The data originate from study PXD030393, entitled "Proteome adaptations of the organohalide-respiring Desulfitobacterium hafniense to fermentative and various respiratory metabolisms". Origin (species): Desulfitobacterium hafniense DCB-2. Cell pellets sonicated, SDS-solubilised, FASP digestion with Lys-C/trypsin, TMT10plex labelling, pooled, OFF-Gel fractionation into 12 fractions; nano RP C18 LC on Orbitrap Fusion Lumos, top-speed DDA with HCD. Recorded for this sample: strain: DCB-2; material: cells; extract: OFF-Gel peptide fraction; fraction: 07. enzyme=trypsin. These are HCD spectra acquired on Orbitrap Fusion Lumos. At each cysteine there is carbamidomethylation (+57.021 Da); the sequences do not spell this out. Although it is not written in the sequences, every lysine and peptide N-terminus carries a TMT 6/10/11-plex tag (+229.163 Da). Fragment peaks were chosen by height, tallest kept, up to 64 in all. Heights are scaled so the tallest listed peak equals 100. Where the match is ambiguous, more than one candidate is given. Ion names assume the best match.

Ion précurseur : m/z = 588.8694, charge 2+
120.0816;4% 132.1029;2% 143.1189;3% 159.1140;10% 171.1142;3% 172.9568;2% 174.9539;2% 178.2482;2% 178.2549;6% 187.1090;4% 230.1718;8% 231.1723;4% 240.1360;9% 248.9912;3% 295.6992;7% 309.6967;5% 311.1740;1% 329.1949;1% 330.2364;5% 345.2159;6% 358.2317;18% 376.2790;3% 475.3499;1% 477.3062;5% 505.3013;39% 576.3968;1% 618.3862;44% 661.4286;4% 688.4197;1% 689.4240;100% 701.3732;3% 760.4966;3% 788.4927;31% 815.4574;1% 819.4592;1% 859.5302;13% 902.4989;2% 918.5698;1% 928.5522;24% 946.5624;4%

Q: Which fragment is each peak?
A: 132.10 is y1, 231.17 is y2, 358.23 is b1, 505.30 is b2, 618.39 is b3, 689.42 is b4, 788.49 is b5, 859.53 is b6, 946.56 is b7, 928.55 is b7-H2O, 330.24 is a1, 477.31 is a2, 661.43 is a4, 760.50 is a5, 918.57 is a7, 143.12 is int AV-CO, 159.11 is int SV-CO, 171.11 is int AV, 187.11 is int SV, 120.08 is immonium F, 230.17 is whole tag

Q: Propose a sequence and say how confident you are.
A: QFIAVASVL (prob. 0.99)

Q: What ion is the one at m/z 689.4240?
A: That peak, m/z 689.4240, is b4: the first 4 residues (QFIA), charge 1+.

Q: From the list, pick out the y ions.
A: y1 and y2.